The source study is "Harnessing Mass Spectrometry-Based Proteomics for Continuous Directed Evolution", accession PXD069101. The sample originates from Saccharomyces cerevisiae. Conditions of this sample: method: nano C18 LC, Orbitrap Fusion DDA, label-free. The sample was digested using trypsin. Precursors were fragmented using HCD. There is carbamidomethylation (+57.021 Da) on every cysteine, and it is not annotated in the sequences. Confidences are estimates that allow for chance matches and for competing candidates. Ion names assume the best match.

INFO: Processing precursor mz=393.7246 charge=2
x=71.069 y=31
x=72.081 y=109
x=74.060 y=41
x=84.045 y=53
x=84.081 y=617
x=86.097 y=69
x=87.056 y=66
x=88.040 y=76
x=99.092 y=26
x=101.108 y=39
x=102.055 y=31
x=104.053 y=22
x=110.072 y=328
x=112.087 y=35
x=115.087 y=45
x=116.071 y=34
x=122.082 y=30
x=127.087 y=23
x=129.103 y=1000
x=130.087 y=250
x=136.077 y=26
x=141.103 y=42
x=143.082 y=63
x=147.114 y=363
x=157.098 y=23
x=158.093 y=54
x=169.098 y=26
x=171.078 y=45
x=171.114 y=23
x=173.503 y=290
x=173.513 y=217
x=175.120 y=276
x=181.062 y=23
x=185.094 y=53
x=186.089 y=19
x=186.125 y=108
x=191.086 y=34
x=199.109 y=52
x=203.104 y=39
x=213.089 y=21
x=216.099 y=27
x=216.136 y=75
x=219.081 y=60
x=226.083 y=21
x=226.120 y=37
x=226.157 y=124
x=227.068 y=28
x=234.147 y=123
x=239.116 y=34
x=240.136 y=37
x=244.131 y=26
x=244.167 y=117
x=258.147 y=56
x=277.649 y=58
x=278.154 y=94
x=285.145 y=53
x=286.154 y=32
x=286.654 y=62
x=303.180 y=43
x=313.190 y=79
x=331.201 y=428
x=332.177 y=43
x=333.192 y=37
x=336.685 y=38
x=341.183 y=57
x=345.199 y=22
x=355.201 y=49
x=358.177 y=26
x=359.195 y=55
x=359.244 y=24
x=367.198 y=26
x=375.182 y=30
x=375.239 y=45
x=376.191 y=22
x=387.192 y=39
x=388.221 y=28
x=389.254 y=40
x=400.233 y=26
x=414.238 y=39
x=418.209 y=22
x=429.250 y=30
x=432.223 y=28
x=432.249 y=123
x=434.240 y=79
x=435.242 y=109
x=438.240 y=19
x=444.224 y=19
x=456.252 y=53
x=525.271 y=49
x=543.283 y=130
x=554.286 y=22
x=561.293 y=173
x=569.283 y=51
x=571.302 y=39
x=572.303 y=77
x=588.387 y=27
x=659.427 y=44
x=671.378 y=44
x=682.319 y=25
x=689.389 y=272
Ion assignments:
y1 147.114
y2 234.147
y3 331.201
y4 432.249
y5 561.293
y6 689.389
y6++ 345.199
b2 226.157
b3 355.201
b4 456.252
y1-H2O 129.103
y1-NH3 130.087
y2-H2O 216.136
y3-H2O 313.190
y4-H2O 414.238
y5-H2O 543.283
y6-H2O 671.378
y6-NH3++ 336.685
b4-H2O 438.240
int(KET-H2O) 341.183
int(KET) 359.195
Imm-T 74.060
Imm-E-H2O 84.045
Imm-K-NH3 84.081
Imm-K 101.108
Imm-E 102.055
Peptide: PKETPSK [secure, 99%]
Modified residues: none
Molecular formula: C34H59N9O12
Calculated mass: 785.4283 Da
Error: +8.0 ppm
Intensity explained: 51%
Cleavages seen: 6 of 6
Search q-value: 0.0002
Species: Saccharomyces cerevisiae
Stretches of unproven order: none